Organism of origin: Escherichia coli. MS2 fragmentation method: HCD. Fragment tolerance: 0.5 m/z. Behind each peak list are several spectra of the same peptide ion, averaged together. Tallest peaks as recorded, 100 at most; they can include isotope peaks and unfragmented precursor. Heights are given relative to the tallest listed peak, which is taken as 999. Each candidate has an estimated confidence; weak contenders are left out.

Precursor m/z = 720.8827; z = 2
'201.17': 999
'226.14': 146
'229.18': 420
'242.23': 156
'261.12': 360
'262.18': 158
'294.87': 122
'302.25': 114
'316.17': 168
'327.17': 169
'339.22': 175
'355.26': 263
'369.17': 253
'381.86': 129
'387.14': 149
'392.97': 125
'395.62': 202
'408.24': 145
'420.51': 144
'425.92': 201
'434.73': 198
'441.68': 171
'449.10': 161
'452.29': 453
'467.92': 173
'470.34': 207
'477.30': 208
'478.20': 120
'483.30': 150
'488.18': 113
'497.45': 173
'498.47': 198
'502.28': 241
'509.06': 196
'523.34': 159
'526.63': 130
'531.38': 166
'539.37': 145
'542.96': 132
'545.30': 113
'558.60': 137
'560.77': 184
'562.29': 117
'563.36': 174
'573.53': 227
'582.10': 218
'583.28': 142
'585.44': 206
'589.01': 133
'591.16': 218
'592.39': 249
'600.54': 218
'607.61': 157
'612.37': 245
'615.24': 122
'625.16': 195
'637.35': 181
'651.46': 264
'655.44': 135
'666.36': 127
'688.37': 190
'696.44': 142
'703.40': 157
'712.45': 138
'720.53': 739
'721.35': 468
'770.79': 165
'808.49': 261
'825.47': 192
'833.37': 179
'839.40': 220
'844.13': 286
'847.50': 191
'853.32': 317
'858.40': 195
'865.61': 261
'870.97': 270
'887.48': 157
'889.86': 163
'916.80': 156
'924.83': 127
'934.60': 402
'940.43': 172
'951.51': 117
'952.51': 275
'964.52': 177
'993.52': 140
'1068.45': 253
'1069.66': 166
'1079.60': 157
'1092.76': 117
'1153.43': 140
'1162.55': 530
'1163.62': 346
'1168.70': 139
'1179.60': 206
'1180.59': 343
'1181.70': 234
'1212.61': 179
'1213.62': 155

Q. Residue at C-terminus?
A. Glutamate [E].

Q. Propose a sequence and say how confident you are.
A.
* DISGPLKPGVDTIE	0.99

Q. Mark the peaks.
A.
a2: 201.17
b2: 229.18
y2: 261.12
b3: 316.17
b4-18: 355.26
b5-18: 452.29
b5: 470.34
y4: 477.30
y11^2+: 563.36
b6: 583.28
b8: 808.49
b9-18: 847.50
y8: 858.40
b10: 964.52
b11: 1079.60
b12-18: 1162.55
b12-18 isotope: 1163.62
b12: 1180.59
b12 isotope: 1181.70
y12: 1212.61
y12 isotope: 1213.62

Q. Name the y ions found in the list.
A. y2, y4, y8, y11 and y12.

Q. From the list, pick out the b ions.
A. b2, b3, b5, b6, b8, b10, b11 and b12.